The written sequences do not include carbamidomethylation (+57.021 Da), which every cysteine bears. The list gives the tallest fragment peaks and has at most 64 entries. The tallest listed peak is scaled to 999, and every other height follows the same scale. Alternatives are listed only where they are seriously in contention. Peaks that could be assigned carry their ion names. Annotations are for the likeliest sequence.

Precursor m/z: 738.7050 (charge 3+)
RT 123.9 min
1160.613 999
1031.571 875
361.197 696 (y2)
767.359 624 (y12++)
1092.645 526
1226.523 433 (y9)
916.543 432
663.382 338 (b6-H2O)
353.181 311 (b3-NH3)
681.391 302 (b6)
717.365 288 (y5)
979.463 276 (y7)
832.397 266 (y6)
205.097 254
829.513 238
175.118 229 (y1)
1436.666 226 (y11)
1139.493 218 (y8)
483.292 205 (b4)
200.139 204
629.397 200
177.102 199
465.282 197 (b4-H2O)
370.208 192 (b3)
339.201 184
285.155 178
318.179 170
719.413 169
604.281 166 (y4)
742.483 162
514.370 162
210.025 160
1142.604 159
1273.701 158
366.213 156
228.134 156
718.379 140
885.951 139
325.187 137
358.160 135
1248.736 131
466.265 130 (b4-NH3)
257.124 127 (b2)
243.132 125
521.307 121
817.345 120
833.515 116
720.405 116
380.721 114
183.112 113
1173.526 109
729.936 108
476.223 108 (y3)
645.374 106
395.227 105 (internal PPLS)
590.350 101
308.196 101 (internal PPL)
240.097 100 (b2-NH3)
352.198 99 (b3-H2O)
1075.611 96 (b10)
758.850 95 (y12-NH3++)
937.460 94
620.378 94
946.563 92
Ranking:
#1 QQILPTPPLSCFDLQDWR, probability 99%
Modified residues: only the fixed ones
Formula: C100H152N26O29S
Theoretical neutral mass: 2213.0939 Da
Explained intensity: 43%
Precursor neutral mass: 2213.093 Da
Order taken from the database: P5-T6, P8-L9
Looks chimeric with: QVGVPYIVVFLNK [z=2] - 228.134 = b2, 285.155 = b3, 521.307 = y4, 620.378 = y5, 1092.645 = y9, 1248.736 = y11

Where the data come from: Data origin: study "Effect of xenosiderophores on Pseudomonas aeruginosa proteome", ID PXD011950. Material from Pseudomonas aeruginosa PAO1 was analysed. The sample: strain: PAO1; material: cell lysate; medium: iron-starvation medium. The digest was prepared with trypsin. Instrument used: Q Exactive.